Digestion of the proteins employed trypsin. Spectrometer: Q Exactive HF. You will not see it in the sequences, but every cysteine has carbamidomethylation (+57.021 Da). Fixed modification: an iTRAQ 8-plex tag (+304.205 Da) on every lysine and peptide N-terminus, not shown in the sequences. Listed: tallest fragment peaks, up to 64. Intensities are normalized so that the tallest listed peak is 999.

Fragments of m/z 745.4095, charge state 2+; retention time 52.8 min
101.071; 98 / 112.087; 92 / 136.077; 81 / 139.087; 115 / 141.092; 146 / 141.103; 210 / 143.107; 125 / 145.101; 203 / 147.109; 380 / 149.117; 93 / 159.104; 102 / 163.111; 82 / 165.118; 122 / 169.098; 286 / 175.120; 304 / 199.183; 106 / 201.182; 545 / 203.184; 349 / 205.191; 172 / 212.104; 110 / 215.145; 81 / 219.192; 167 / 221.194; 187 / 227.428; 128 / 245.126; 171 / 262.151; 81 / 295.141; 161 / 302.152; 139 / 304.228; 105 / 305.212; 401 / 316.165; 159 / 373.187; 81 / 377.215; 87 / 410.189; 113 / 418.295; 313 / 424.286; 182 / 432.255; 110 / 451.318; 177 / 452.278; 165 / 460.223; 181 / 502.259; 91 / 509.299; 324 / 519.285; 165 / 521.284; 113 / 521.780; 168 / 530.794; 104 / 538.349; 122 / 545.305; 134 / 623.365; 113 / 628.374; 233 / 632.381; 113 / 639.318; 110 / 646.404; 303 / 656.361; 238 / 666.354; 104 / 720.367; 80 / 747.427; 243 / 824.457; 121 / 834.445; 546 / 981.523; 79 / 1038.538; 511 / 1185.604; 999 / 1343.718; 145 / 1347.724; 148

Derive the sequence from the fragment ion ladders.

At charge 2+, a precursor m/z of 745.4095 gives a neutral mass of 1488.804 Da.

y series (read from the C-terminus; start 19.018, water plus a proton):
y1 175.120: +156.102 = R
y2 262.151: +87.031 = S
y4 432.255: +170.104 = a mass that would fit A + V, or G + L/I
y5 519.285: +87.030 = S
y6 666.354: +147.069 = F
y8 834.445: +168.091 = a mass that would fit A + P
y9 981.523: +147.078 = F
y10 1038.538: +57.015 = G
Subtracting the last y ion from MH+: 451.27 = F with the terminal +304.21

Take a proton (1.007) as the start and read the b series from the N-terminus:
b1 452.278: +451.271 = F with the terminal +304.21
b2 509.299: +57.021 = G
b3 656.361: +147.062 = F
b5 824.457: +168.096 = a mass that would fit A + P

The steps fix FGF(168.096 Da)FS(170.104 Da)SR, where a mass stands for residues that they leave open.

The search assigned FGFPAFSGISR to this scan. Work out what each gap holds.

The gap of 168.096 is PA, calculated 168.090.
The gap of 170.104 is GI, calculated 170.106.
Calculated mass 1488.803 Da; observed 1488.804 Da.

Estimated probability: 99%
Fragment matches: 175.120 [y1], 262.151 [y2], 432.255 [y4], 519.285 [y5], 666.354 [y6], 834.445 [y8], 981.523 [y9], 1038.538 [y10], 452.278 [b1], 509.299 [b2], 656.361 [b3], 824.457 [b5], 245.126 [y2-NH3], 502.259 [y5-NH3], 720.367 [y7-NH3], 424.286 [a1], 628.374 [a3], 316.165 [FPA internal], 373.187 [GFPA internal], 112.087 [imm R-NH3], 305.212 [tag ion]